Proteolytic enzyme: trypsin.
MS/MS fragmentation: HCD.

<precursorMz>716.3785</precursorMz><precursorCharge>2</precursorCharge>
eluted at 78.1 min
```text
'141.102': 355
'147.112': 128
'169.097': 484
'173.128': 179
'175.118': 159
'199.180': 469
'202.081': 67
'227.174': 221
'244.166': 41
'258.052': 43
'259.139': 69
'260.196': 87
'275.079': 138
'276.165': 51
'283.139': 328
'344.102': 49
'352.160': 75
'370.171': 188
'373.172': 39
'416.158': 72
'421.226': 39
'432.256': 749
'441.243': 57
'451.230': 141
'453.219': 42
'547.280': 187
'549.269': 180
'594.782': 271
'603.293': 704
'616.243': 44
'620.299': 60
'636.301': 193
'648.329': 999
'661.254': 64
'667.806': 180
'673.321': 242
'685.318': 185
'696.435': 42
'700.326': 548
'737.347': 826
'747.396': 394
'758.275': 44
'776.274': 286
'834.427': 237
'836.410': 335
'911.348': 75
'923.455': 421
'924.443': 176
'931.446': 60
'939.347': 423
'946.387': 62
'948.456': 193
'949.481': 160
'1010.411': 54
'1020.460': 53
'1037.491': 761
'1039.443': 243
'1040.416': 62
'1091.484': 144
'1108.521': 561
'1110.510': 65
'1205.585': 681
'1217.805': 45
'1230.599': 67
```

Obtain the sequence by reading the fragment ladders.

The precursor sits at m/z 716.3785 with charge 2+, so the neutral mass is 1430.742 Da.

y ions read from the C-terminal end; the starting point is water plus a proton (19.018):
y1 147.112: +128.094 = K
y2 260.196: +113.084 = L/I
y4 549.269: +289.073 = a gap, perhaps C(+57.02) + E
y5 636.301: +87.032 = S
y6 737.347: +101.046 = T
y7 836.410: +99.063 = V
y8 923.455: +87.045 = S
y9 1037.491: +114.036 = N
y10 1108.521: +71.030 = A
y11 1205.585: +97.064 = P
Mass difference, last y ion to MH+: 226.16 = tentatively L/I + L/I

Sequence with mass gaps: {226.16}PANSVTS{289.073}LK. L = Leu or Ile.

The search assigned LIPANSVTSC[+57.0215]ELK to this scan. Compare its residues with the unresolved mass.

226.16 = LI (calculated 226.168)
289.073 = C[+57.0215]E (calculated 289.073)
Total: 1430.744 Da calculated, 1430.742 Da from the precursor.

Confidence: almost certain, 99%
Ions assigned: 141.102 (int(PA-CO)), 147.112 (y1), 169.097 (int(PA)), 199.180 (a2), 202.081 (int(NS)), 227.174 (b2), 260.196 (y2), 283.139 (int(PAN)), 370.171 (int(PANS)), 453.219 (y8-H2O(2+)), 549.269 (y4), 594.782 (y11-NH3(2+)), 603.293 (y11(2+)), 636.301 (y5), 737.347 (y6), 836.410 (y7), 923.455 (y8), 1020.460 (y9-NH3), 1037.491 (y9), 1108.521 (y10), 1205.585 (y11)